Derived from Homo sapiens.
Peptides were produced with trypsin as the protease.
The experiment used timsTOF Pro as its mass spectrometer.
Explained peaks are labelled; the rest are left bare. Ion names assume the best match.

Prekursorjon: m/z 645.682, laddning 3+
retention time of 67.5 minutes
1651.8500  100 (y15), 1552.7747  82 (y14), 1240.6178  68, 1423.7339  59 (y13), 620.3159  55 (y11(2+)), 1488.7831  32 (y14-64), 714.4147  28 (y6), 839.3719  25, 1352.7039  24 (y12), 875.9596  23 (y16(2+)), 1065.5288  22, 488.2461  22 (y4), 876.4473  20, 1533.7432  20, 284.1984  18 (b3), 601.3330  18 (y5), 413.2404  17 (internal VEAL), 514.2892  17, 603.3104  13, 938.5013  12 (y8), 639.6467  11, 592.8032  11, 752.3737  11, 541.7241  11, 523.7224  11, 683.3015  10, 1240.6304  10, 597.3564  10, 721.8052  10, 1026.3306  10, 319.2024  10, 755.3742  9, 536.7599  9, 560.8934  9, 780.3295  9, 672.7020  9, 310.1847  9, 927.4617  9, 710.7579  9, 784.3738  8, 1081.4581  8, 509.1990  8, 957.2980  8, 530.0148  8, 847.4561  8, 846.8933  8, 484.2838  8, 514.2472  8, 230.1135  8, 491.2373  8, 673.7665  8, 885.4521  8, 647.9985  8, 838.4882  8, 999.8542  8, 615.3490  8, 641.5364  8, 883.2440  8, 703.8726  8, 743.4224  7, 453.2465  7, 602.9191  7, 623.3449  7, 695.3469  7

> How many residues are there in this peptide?
The peptide is 18 residues long.

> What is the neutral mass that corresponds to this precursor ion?
Evaluating 3 × (m/z − 1.00728) gives 1934.024 Da.

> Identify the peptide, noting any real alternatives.
LAVVEALGPM[Oxidation]SHLLPSER
Confidence in the match: 0.99